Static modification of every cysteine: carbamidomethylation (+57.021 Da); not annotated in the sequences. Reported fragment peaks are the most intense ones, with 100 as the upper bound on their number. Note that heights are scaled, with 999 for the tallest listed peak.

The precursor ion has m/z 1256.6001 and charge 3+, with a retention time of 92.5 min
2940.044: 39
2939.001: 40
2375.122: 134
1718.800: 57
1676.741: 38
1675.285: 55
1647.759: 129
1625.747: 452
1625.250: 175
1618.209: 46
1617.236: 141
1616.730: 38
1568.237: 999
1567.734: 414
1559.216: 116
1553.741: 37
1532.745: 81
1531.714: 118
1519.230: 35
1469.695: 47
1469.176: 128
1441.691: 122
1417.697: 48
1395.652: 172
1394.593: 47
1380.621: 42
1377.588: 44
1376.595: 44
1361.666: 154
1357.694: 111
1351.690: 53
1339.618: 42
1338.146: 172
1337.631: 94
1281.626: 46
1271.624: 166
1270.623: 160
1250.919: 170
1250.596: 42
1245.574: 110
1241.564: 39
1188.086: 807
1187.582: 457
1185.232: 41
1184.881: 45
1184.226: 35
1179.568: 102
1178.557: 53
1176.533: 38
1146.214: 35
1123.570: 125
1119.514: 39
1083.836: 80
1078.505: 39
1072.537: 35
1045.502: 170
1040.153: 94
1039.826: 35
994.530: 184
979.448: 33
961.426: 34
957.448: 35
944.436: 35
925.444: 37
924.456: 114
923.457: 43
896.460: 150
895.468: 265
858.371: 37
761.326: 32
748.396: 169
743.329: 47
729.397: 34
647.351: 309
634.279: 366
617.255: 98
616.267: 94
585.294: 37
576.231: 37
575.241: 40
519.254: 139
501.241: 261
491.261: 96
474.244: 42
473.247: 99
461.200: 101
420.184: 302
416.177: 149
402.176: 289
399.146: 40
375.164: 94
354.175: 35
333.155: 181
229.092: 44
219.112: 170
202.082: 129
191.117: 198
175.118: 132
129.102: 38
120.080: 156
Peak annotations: 175.12 [y1 +R], 647.35 [y5], 748.40 [y6 +T], 895.47 [y7 +F], 994.53 [y8 +V], 1123.57 [y9 +E], 1270.62 [y10 +F], 1417.70 [y11 +F], 923.46 [y15^2], 1187.58 [y20^2], 1519.23 [y26^2], 1567.73 [y27^2 +P], 1625.25 [y28^2 +D], 219.11 [b2 +AF], 333.16 [b3 +N], 420.18 [b4 +S], 519.25 [b5 +V], 634.28 [b6 +D], 979.45 [b9 +PTF], 1271.62 [y22-18^2], 1616.73 [y28-17^2], 402.18 [b4-18], 501.24 [b5-18], 616.27 [b6-18], 617.26 [b6-17], 961.43 [b9-18], 1376.60 [b13-18], 1377.59 [b13-17], 191.12 [a2], 491.26 [a5], 1250.60 [precursor-18^3], 1250.92 [precursor-17^3], 202.08 [internal NS], 416.18 [internal NSVD], 461.20 [internal DPTF], 575.24 [internal PTFDN], 120.08 [imm. F], 1188.09 [y20^2+i], 1568.24 [y27^2+i], 1617.24 [y28-17^2+i], 1625.75 [y28^2+i]
Likeliest peptide: AFNSVDPTFDNSVPSKSEAKDNFFEVFTPVFER
How sure: firm, 98%
Lower-ranked matches: none
Bond coverage: 17 of 32; Source protein: DnaJ homolog subfamily C member 2 (DNAJC2, Q99543); Taxon: Homo sapiens; Neutral mass: 3766.778 Da

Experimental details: The sample material stems from Homo sapiens. Conditions of this sample: extract: whole proteome; method: triplex SILAC (light/medium/heavy), basic reversed-phase fractionation, Q Exactive; silac mix: light lenalidomide 1 uM, medium lenalidomide 10 uM, heavy DMSO; fraction: 19. Peptides were generated by digestion with trypsin. These are HCD spectra.